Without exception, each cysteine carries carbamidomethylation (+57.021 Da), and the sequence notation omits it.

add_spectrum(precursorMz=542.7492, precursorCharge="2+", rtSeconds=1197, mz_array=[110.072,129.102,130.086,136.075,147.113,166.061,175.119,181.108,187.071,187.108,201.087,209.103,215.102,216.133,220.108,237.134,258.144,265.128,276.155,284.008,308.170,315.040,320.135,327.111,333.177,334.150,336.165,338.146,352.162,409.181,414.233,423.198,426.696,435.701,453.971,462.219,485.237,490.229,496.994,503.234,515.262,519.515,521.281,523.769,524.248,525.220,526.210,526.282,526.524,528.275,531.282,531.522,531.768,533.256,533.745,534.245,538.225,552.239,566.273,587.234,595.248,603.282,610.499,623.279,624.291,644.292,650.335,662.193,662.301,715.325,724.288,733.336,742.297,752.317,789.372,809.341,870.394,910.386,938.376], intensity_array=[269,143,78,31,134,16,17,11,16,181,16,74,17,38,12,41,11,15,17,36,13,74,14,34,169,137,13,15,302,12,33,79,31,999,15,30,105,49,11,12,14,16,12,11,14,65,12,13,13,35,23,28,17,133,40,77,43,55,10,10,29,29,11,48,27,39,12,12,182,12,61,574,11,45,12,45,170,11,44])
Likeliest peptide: DVHAEAEGEK (secure, 99%)
PTMs: none | Calculated monoisotopic mass: 1083.4833 Da | Neutral mass: 1083.484 Da | Order taken from the database: none
Identified fragments: 110.072 immonium H, 129.102 y1-H2O, 130.086 y1-NH3, 147.113 y1, 181.108 internal HA-CO, 187.071 internal EG, 187.108 a2, 201.087 internal AE, 209.103 internal HA, 215.102 b2, 237.134 internal VH, 258.144 y2-H2O, 276.155 y2, 308.170 internal VHA, 320.135 internal HAE-H2O, 333.177 y3, 334.150 b3-H2O, 338.146 internal HAE, 352.162 b3, 409.181 internal HAEA, 423.198 b4, 426.696 y8-H2O^2+, 435.701 y8^2+, 462.219 y4, 485.237 y9^2+, 524.248 a5, 533.256 y5, 533.745 p-H2O^2+, 552.239 b5, 623.279 b6, 644.292 y6-H2O, 662.301 y6, 715.325 y7-H2O, 733.336 y7, 752.317 b7, 809.341 b8, 870.394 y8, 910.386 a9, 938.376 b9

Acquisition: organism=Homo sapiens. Fragmentation used: HCD.